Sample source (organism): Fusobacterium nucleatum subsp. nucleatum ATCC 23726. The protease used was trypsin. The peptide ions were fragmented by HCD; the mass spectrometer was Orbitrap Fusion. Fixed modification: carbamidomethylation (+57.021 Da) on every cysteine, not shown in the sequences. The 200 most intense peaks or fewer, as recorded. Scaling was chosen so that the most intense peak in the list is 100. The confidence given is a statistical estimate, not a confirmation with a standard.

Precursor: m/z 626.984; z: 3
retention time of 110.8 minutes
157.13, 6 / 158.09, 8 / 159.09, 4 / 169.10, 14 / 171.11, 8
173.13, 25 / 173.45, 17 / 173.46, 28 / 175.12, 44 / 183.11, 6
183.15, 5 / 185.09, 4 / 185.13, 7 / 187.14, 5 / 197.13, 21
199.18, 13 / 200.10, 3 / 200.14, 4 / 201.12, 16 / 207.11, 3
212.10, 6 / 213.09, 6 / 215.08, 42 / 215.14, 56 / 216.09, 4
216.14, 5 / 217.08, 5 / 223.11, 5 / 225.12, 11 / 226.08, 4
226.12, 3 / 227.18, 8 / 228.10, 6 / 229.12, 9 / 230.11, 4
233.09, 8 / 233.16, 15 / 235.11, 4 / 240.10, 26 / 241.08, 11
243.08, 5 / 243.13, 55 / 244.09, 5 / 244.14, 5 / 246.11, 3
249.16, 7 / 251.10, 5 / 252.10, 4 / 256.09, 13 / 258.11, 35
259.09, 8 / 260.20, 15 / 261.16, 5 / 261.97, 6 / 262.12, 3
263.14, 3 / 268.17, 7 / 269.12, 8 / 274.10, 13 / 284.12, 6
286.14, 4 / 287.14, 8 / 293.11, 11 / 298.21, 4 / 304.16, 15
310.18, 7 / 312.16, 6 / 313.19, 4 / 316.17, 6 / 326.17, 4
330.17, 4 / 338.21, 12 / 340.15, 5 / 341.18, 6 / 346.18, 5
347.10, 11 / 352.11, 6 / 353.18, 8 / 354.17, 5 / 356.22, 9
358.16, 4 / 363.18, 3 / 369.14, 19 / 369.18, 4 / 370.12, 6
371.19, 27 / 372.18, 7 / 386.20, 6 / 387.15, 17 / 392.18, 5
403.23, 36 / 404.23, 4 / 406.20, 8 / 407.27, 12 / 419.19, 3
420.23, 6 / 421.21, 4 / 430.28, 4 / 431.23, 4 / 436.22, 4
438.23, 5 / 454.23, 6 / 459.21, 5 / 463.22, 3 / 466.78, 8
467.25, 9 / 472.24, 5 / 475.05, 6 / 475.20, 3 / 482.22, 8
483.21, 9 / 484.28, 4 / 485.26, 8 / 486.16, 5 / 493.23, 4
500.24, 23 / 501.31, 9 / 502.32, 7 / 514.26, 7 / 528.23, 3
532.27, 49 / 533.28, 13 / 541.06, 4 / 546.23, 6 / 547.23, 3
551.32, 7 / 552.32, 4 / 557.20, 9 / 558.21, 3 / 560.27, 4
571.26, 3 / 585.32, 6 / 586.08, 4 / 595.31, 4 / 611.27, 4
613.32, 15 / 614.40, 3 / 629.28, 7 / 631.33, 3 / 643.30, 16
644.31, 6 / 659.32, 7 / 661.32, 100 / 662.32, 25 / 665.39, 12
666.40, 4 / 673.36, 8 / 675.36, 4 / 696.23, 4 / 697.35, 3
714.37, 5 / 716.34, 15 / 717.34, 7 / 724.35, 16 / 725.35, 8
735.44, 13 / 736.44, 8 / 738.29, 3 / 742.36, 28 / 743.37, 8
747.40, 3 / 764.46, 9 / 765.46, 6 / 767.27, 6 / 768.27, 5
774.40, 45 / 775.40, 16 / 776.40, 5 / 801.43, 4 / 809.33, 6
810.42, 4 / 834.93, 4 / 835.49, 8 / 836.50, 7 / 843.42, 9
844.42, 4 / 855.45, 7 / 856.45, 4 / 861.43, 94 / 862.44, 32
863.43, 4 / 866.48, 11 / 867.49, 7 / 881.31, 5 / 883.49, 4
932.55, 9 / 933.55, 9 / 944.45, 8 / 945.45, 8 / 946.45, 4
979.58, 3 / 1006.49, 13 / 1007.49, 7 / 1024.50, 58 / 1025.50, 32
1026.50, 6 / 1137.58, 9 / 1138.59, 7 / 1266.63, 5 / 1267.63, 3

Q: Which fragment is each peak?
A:
175.12 y1
304.16 y2
403.23 y3
532.27 y4
661.32 y5
774.40 y6
861.43 y7
1024.50 y8
1137.58 y9
1266.63 y10
243.13 b2
356.22 b3
485.26 b4
613.32 b5
742.36 b6
855.45 b7
158.09 y1-NH3
287.14 y2-NH3
386.20 y3-NH3
514.26 y4-H2O
643.30 y5-H2O
843.42 y7-H2O
1006.49 y8-H2O
225.12 b2-H2O
338.21 b3-H2O
467.25 b4-H2O
595.31 b5-H2O
724.35 b6-H2O
215.14 a2
585.32 a5
714.37 a6
173.13 internal SL-CO
183.11 internal SL-H2O
199.18 internal IL-CO
201.12 internal SL
223.11 internal YS-CO
227.18 internal IL
229.12 internal EV
230.11 internal EQ-CO
233.09 internal YS-H2O
240.10 internal EQ-H2O
241.08 internal EE-H2O
251.10 internal YS
258.11 internal EQ
259.09 internal EE
312.16 internal SLE-H2O
330.17 internal SLE
340.15 internal EEV-H2O
353.18 internal LEQ-H2O
354.17 internal LEE-H2O
358.16 internal EEV
369.14 internal EQE-H2O
371.19 internal LEQ
372.18 internal LEE
387.15 internal EQE
406.20 internal EIY
459.21 internal SLEE
484.28 internal ILEQ
493.23 internal EIYS
500.24 internal LEQE
216.14 a2 M+1
244.14 b2 M+1
404.23 y3 M+1
533.28 y4 M+1
644.31 y5-H2O M+1
662.32 y5 M+1
725.35 b6-H2O M+1
743.37 b6 M+1
775.40 y6 M+1
844.42 y7-H2O M+1
856.45 b7 M+1
862.44 y7 M+1
863.43 y7 M+2
1007.49 y8-H2O M+1
1025.50 y8 M+1
1026.50 y8 M+2
1138.59 y9 M+1
1267.63 y10 M+1

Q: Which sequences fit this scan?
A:
#1 EILEQEIYSLEEVER: almost certain

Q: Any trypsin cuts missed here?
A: Zero.

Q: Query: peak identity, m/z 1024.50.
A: The peak at m/z 1024.50 belongs to y8, i.e. the last 8 residues (YSLEEVER), charge 1+.

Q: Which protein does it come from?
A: Sigma-54 interaction domain protein (atoC, D5RBS7), residues 407 to 421.

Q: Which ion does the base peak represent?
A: Peak m/z 661.32 -> y5: the last 5 residues (EEVER), charge 1+.